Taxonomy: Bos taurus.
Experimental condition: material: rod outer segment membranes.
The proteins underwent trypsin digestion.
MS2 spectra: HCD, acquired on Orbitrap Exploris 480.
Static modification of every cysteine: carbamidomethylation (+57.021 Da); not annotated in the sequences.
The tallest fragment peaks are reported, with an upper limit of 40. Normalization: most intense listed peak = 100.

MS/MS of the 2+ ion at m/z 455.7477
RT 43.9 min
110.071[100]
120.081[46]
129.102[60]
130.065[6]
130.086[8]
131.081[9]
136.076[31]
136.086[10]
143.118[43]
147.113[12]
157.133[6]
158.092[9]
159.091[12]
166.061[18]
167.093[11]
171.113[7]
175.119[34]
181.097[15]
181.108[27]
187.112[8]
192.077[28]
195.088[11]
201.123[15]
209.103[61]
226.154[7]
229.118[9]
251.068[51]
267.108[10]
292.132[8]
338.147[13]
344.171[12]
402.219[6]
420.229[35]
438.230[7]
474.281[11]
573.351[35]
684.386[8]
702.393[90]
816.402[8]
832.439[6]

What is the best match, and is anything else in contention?
1. AHEVLWR - almost certain, 99%

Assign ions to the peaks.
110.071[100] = H immonium
120.081[46] = none
129.102[60] = none
130.065[6] = none
130.086[8] = none
131.081[9] = none
136.076[31] = none
136.086[10] = none
143.118[43] = none
147.113[12] = none
157.133[6] = none
158.092[9] = y1-NH3
159.091[12] = W immonium
166.061[18] = none
167.093[11] = none
171.113[7] = none
175.119[34] = y1
181.097[15] = none
181.108[27] = a2
187.112[8] = none
192.077[28] = none
195.088[11] = none
201.123[15] = int. EV-CO
209.103[61] = b2
226.154[7] = none
229.118[9] = int. EV
251.068[51] = none
267.108[10] = int. HE
292.132[8] = none
338.147[13] = b3
344.171[12] = y2-NH3
402.219[6] = none
420.229[35] = y6++
438.230[7] = none
474.281[11] = y3
573.351[35] = y4
684.386[8] = y5-H2O
702.393[90] = y5
816.402[8] = none
832.439[6] = none

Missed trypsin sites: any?
None were missed.